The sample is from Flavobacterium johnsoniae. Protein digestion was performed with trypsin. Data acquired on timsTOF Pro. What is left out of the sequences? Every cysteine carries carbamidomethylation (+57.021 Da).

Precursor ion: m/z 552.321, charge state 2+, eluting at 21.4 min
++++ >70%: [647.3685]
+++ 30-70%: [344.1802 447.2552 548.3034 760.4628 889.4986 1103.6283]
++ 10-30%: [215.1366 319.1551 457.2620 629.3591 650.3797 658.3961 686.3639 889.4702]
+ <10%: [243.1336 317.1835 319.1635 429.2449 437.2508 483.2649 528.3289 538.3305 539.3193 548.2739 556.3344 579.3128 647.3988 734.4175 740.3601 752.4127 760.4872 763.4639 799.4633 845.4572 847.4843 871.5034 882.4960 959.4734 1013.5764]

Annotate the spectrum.
* 319.1635 = y3 +DGK
* 447.2552 = y4 +K
* 548.3034 = y5 +T
* 647.3685 = y6 +V
* 760.4628 = y7 +I
* 889.4986 = y8 +E
* 215.1366 = b2 +TL
* 344.1802 = b3 +E
* 457.2620 = b4 +I
* 556.3344 = b5 +V
* 429.2449 = y4-H2O
* 629.3591 = y6-H2O
* 871.5034 = y8-H2O
* 538.3305 = b5-H2O
* 882.4960 = b8-H2O
* 1103.6283 = prec
* 243.1336 = internal LE

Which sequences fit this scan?
TLEIVTKDGK
Certainty: 0.99
Also possible: none found

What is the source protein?
Hypothetical lipoprotein (Fjoh_1435, A5FK08), residues 107 to 116.